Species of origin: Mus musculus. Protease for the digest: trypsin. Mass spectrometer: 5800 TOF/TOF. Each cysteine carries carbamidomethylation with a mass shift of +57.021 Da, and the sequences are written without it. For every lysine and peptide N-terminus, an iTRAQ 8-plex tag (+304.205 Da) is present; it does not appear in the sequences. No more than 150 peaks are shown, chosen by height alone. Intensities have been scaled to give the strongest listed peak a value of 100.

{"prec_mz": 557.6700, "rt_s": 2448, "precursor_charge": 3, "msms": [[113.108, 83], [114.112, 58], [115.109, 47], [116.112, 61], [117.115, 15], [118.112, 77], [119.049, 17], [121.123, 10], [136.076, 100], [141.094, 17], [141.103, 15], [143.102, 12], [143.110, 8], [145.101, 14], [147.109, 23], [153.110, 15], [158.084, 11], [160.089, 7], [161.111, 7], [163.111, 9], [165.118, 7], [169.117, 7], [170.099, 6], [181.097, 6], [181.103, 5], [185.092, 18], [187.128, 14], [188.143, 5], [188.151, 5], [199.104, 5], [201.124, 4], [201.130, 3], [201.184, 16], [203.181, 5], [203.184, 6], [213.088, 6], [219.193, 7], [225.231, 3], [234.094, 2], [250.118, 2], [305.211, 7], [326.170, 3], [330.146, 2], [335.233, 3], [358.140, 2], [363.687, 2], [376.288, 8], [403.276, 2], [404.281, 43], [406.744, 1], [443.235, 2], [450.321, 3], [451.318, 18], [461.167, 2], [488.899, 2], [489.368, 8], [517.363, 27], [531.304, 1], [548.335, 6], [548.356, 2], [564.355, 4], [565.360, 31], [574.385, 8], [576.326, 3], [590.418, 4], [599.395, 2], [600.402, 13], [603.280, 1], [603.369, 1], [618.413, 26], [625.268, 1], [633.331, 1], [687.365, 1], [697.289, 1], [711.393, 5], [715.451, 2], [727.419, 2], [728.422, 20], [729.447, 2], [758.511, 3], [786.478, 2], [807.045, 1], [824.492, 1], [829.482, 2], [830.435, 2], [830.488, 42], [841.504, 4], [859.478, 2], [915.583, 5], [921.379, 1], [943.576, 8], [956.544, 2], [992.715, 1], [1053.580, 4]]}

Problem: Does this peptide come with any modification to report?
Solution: No, none to report.

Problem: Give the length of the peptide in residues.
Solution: The peptide is 9 residues long.

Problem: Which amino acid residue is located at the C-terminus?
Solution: Lysine (K)

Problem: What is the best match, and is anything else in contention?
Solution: VLTPDLYNK
Confidence in the match: firm, 99%

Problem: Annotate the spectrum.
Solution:
| m/z | ion |
|---|---|
| 113.11 | reporter ion |
| 114.11 | reporter ion |
| 115.11 | reporter ion |
| 116.11 | reporter ion |
| 117.12 | reporter ion |
| 118.11 | reporter ion |
| 121.12 | reporter ion |
| 136.08 | immonium Y |
| 185.09 | PD-CO internal |
| 213.09 | PD internal |
| 305.21 | intact tag |
| 326.17 | PDL internal |
| 376.29 | a1 |
| 404.28 | b1 |
| 451.32 | y1 |
| 489.37 | a2 |
| 517.36 | b2 |
| 548.34 | y2-NH3 |
| 565.36 | y2 |
| 590.42 | a3 |
| 600.40 | b3-H2O |
| 603.28 | PDLYN internal |
| 618.41 | b3 |
| 711.39 | y3-NH3 |
| 728.42 | y3 |
| 824.49 | y4-NH3 |
| 830.49 | b5 |
| 841.50 | y4 |
| 915.58 | a6 |
| 943.58 | b6 |
| 956.54 | y5 |
| 1053.58 | y6 |

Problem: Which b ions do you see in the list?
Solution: b1, b2, b3, b5 and b6.